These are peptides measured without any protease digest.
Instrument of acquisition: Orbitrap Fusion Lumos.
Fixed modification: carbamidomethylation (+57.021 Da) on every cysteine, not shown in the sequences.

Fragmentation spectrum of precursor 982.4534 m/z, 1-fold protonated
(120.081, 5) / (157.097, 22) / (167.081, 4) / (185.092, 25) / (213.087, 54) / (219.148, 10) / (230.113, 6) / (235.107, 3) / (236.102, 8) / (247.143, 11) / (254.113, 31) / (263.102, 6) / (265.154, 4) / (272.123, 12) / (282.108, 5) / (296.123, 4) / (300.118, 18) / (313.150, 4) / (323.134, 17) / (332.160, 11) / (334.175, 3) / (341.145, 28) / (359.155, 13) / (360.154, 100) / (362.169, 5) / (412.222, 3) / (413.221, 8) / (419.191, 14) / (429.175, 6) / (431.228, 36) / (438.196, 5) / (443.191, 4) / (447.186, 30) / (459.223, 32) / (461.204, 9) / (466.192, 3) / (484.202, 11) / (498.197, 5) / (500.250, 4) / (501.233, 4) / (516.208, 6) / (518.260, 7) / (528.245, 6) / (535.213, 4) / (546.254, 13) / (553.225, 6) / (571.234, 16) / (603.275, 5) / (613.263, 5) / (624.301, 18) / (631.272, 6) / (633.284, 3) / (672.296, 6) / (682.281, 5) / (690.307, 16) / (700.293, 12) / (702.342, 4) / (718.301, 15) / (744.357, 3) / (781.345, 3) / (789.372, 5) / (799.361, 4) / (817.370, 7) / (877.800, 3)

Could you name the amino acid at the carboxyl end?
Phenylalanine [F].

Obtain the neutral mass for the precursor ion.
That works out to 981.446 Da: (m/z − 1.00728) × 1.

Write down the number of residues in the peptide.
Peptide length = 9 residues.

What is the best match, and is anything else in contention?
SPSSPDFVF, probability 99%

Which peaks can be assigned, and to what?
265.15: y2 +VF | 412.22: y3 +F | 624.30: y5 +PD | 185.09: b2 +SP | 272.12: b3 +S | 359.16: b4 +S | 571.23: b6 +PD | 718.30: b7 +F | 817.37: b8 +V | 247.14: y2-H2O | 341.15: b4-H2O | 438.20: b5-H2O | 553.23: b6-H2O | 700.29: b7-H2O | 799.36: b8-H2O | 157.10: a2 | 690.31: a7 | 789.37: a8 | 282.11: internal-SPD-H2O | 300.12: internal-SPD | 360.15: internal-PDF | 362.17: internal-DFV | 447.19: internal-SPDF | 459.22: internal-PDFV | 484.20: internal-PSSPD | 631.27: internal-PSSPDF | 120.08: imm. F

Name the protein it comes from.
DNA repair and recombination protein RAD54-like (RAD54L, Q92698), residues 561 to 569.

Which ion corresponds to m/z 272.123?
The ion b3 accounts for m/z 272.123: the first 3 residues (SPS), charge 1+.

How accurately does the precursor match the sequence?
Taking 982.4516 as the calculated m/z, the error equals +1.8 ppm.